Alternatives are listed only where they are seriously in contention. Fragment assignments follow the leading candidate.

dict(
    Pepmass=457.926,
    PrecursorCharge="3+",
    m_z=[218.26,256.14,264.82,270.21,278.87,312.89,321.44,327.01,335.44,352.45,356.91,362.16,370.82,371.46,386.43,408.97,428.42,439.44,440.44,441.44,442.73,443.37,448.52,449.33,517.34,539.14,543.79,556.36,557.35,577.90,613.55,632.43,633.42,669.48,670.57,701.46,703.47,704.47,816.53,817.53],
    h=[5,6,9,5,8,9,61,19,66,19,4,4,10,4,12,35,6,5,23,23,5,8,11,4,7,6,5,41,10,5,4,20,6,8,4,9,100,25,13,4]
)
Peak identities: 218.26: y2 +AK, 517.34: y4 +WL, 632.43: y5 +D, 703.47: y6 +A, 352.45: y6++, 816.53: y7 +I, 408.97: y7++, 443.37: b4, 556.36: b5 +I, 278.87: b5++, 669.48: b6 +I, 335.44: b6++, 370.82: b7++ +A, 428.42: b8++ +D, 577.90: b10++ +WL, 613.55: b11++ +A, 557.35: b5 13C, 633.42: y5 13C, 670.57: b6 13C, 704.47: y6 13C, 817.53: y7 13C
Leading candidate: GKEQIIADWLAK
P(correct): 0.99
Elemental formula: C63H102N16O18
Cleavages seen: 7 of 11
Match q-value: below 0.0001
Observed mass: 1370.756 Da
Order taken from the database: G1-Q4, W9-L10

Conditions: Species in the dataset: Bathymodiolus thermophilus and Bathymodiolus azoricus. The sample: material: gill tissue. Digestion enzyme: trypsin. Low-resolution MS/MS; allow 0.5 m/z on fragment masses.